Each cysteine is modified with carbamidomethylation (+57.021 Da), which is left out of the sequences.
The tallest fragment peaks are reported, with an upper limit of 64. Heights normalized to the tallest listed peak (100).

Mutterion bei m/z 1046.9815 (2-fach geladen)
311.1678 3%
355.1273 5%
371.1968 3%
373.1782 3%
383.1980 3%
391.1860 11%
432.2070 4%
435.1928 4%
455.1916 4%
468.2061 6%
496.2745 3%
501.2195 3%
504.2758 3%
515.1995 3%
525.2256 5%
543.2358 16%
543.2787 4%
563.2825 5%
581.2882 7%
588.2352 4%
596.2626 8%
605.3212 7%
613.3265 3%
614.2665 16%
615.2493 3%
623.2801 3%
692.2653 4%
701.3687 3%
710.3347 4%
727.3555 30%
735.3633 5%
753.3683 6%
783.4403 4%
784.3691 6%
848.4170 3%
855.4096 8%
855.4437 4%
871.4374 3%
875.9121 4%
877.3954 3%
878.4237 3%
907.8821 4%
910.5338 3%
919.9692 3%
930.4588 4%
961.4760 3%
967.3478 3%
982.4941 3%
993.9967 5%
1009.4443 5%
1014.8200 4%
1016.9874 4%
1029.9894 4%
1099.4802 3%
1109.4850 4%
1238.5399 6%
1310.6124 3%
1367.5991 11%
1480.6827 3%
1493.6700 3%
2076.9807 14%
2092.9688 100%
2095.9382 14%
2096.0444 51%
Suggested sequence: EQVDAALGAEEM(ox)VETLTDR [0.90]
Modified residues: oxidation on M12
Molecular formula: C85H141N23O36S
Theoretical neutral mass: 2091.9630 Da
Mass error: -7.0 ppm
Share of listed intensity explained: 26%
Organism: Bos taurus
Annotation: y3-H2O at 373.1782 | y3 at 391.1860 | y4 at 504.2758 | b5-H2O at 525.2256 | b5 at 543.2358 | b6-H2O at 596.2626 | y5 at 605.3212 | b6 at 614.2665 | b7-NH3 at 710.3347 | b7 at 727.3555 | b8 at 784.3691 | b9 at 855.4096 | y9 at 1109.4850 | y10 at 1238.5399

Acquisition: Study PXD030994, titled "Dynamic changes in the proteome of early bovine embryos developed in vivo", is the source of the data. The sample is from Bos taurus. Proteins were proteolysed with trypsin. Spectrometer: timsTOF Pro.